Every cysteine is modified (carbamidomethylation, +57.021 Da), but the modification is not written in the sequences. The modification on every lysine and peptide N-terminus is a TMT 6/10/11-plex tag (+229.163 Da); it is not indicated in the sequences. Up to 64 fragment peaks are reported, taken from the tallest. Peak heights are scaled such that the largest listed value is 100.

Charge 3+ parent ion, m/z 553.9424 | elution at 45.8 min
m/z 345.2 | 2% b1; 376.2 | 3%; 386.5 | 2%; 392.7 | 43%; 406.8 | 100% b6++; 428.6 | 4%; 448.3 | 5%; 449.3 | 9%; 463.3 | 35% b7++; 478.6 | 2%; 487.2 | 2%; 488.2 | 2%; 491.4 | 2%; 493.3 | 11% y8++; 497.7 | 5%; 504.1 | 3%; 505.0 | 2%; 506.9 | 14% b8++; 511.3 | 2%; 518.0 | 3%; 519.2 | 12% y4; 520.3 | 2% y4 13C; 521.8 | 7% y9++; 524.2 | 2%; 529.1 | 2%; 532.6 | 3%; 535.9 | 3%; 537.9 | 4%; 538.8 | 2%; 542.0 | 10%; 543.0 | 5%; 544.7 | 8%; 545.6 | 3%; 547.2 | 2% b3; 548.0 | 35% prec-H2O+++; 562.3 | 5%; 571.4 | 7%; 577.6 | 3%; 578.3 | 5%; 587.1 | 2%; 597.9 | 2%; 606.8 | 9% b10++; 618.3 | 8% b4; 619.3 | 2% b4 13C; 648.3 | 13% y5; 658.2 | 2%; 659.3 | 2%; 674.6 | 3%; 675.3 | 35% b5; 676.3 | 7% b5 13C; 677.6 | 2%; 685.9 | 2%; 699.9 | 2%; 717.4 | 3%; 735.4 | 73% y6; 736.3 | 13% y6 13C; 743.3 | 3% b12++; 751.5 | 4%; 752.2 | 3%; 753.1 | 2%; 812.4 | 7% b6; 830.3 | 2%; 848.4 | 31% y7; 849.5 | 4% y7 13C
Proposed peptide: DMAAGHLSEAWSR (prob. 0.99)
Chemical formula: C68[13C]4H111N20[15N]O22S; Precursor mass error: +1.0 ppm; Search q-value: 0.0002; From protein: E3 ubiquitin-protein ligase MYCBP2 (MYCBP2, O75592); Protein positions: 4181-4193; Species: Homo sapiens

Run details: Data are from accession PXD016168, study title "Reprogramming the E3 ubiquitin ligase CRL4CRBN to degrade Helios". The sample comes from Homo sapiens. Conditions of this sample: run type: fraction series; strain: Jurkat; material: cells; health: T-cell acute lymphoblastic leukemia cell line; time: 4 hours; tmt channels: vehicle (DMSO) x3, ALV1 1 µM, ALV2 1 µM; fraction: 4. The peptides result from digestion with trypsin. Instrument = Orbitrap Fusion Lumos; fragmentation = CID. The fragment scans are low resolution (about ±0.5 m/z).